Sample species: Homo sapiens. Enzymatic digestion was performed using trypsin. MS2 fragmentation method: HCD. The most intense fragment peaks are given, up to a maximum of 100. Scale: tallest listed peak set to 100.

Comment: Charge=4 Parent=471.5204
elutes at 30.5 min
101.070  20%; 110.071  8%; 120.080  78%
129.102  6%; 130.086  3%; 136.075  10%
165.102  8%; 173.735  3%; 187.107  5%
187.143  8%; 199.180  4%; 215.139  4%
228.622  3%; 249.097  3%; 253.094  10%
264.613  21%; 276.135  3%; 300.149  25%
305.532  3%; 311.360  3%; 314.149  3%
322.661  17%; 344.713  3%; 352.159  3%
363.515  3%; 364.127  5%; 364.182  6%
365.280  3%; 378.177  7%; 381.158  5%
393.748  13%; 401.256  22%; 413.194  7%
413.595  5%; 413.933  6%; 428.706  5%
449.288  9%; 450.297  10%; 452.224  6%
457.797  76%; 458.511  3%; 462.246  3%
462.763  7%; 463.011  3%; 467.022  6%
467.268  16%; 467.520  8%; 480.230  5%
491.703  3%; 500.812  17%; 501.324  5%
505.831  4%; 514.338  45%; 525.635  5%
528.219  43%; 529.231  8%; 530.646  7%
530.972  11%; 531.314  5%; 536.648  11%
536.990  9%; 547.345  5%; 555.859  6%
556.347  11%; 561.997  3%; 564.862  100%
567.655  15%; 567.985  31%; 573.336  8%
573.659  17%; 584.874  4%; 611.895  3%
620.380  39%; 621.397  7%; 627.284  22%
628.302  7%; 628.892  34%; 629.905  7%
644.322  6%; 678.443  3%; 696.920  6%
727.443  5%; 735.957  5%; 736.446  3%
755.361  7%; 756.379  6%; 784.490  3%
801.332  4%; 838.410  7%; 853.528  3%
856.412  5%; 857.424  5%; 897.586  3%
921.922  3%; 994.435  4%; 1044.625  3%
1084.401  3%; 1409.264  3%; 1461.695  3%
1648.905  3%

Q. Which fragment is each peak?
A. {"344.713": "y5 2+", "401.256": "y6 2+ +L", "457.797": "y7 2+ +L", "305.532": "y7 3+", "514.338": "y8 2+ +L", "564.862": "y9 2+ +T", "628.892": "y10 2+ +Q", "536.648": "y13 3+ +HDV", "276.135": "b2 +FQ", "413.194": "b3 +H", "528.219": "b4 +D", "264.613": "b4 2+", "627.284": "b5 +V", "314.149": "b5 2+", "378.177": "b6 2+ +Q", "428.706": "b7 2+ +T", "129.102": "y1-H2O", "130.086": "y1-NH3", "449.288": "y7-NH3 2+", "505.831": "y8-NH3 2+", "555.859": "y9-H2O 2+", "556.347": "y9-NH3 2+", "620.380": "y10-NH3 2+", "467.022": "p-H2O 4+", "467.268": "p-NH3 4+", "187.143": "internal TL-CO", "215.139": "internal TL", "253.094": "internal HD", "352.159": "internal HDV", "101.070": "imm Q", "110.071": "imm H", "120.080": "imm F", "467.520": "p-NH3 4+ isotope"}

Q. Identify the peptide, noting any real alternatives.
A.
- FQHDVQTLLLTRQRK, 99%